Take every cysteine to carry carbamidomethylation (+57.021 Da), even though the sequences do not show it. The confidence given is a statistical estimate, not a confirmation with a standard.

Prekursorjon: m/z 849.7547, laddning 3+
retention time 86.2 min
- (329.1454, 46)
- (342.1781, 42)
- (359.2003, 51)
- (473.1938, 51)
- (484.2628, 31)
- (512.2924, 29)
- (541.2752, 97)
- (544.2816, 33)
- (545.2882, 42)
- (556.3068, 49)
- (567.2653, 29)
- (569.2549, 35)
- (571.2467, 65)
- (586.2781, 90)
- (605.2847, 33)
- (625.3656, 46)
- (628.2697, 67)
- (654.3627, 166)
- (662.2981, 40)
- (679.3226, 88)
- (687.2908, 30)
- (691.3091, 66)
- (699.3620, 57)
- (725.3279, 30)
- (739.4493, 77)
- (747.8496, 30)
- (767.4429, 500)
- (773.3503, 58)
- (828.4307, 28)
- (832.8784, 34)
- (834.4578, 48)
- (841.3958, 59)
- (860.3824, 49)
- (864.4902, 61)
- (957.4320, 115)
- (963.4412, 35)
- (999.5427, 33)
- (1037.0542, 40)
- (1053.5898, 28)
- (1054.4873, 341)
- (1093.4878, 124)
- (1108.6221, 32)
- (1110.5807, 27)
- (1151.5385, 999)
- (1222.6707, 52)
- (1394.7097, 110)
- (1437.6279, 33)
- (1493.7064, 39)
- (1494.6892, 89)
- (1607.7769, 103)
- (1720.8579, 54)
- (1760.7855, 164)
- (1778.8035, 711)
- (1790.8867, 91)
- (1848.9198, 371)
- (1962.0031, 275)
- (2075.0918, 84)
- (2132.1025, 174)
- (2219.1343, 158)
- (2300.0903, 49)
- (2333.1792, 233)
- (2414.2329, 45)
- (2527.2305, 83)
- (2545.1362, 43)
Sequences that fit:
- DVNSGLIGALLICKPSAFTDDGQR, probability 90%
Theoretical neutral mass: 2546.2799 Da | Precursor error: -14.8 ppm | Intensity explained: 29% | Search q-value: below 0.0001 | Protein: Coagulation factor VIII-like (f8, A0A8C9ZK44) | Neutral mass: 2546.242 Da | Order not fixed by the main ion series: D1-V2, G8-A9, I12-K14, P15-R24
Ions assigned:
- (329.1454, 46) = b3
- (342.1781, 42) = n/a
- (359.2003, 51) = n/a
- (473.1938, 51) = b5
- (484.2628, 31) = n/a
- (512.2924, 29) = n/a
- (541.2752, 97) = n/a
- (544.2816, 33) = n/a
- (545.2882, 42) = n/a
- (556.3068, 49) = n/a
- (567.2653, 29) = n/a
- (569.2549, 35) = b6-NH3
- (571.2467, 65) = n/a
- (586.2781, 90) = b6
- (605.2847, 33) = n/a
- (625.3656, 46) = n/a
- (628.2697, 67) = n/a
- (654.3627, 166) = n/a
- (662.2981, 40) = n/a
- (679.3226, 88) = n/a
- (687.2908, 30) = n/a
- (691.3091, 66) = n/a
- (699.3620, 57) = b7
- (725.3279, 30) = n/a
- (739.4493, 77) = n/a
- (747.8496, 30) = y13²⁺
- (767.4429, 500) = n/a
- (773.3503, 58) = n/a
- (828.4307, 28) = n/a
- (832.8784, 34) = n/a
- (834.4578, 48) = n/a
- (841.3958, 59) = n/a
- (860.3824, 49) = n/a
- (864.4902, 61) = n/a
- (957.4320, 115) = n/a
- (963.4412, 35) = n/a
- (999.5427, 33) = n/a
- (1037.0542, 40) = n/a
- (1053.5898, 28) = b11
- (1054.4873, 341) = n/a
- (1093.4878, 124) = y10
- (1108.6221, 32) = n/a
- (1110.5807, 27) = n/a
- (1151.5385, 999) = n/a
- (1222.6707, 52) = n/a
- (1394.7097, 110) = n/a
- (1437.6279, 33) = n/a
- (1493.7064, 39) = n/a
- (1494.6892, 89) = y13
- (1607.7769, 103) = y14
- (1720.8579, 54) = y15
- (1760.7855, 164) = n/a
- (1778.8035, 711) = n/a
- (1790.8867, 91) = n/a
- (1848.9198, 371) = y17
- (1962.0031, 275) = y18
- (2075.0918, 84) = y19
- (2132.1025, 174) = y20
- (2219.1343, 158) = y21
- (2300.0903, 49) = n/a
- (2333.1792, 233) = y22
- (2414.2329, 45) = y23-H2O
- (2527.2305, 83) = n/a
- (2545.1362, 43) = n/a

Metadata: enzyme=trypsin. The data come from timsTOF Pro.